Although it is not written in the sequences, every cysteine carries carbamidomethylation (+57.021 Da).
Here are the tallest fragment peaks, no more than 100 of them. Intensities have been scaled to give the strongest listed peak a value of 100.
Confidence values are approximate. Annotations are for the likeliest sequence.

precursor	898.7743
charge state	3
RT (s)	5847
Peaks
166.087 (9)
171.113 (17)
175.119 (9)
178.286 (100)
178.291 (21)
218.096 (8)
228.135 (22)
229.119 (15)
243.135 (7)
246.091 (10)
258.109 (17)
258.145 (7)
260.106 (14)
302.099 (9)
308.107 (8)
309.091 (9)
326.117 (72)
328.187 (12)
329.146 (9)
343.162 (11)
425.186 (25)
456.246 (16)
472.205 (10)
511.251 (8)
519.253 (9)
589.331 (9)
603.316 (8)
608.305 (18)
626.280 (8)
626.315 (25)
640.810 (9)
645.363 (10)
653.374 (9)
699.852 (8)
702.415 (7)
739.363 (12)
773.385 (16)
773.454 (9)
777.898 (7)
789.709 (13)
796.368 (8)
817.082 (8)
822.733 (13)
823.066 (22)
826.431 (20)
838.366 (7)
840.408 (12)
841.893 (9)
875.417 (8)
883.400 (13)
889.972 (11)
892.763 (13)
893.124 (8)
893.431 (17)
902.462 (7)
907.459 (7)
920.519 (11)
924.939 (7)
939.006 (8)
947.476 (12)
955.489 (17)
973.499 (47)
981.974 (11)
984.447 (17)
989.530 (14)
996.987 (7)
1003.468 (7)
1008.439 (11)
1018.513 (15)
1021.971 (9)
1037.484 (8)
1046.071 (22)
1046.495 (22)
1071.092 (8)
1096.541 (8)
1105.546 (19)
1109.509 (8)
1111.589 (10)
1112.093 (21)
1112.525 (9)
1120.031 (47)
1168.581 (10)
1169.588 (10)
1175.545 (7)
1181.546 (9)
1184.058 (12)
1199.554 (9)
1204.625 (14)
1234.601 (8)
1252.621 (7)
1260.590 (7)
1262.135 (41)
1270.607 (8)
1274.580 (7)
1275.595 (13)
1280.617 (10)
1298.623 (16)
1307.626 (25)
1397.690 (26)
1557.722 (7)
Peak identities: no ion series assigned
Call: unassigned

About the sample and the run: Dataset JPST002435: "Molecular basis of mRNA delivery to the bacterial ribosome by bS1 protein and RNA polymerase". Species: Escherichia coli. Sample details: fraction: peptide SEC fraction 7. Enzyme: trypsin. Acquired on Orbitrap Fusion Lumos with HCD.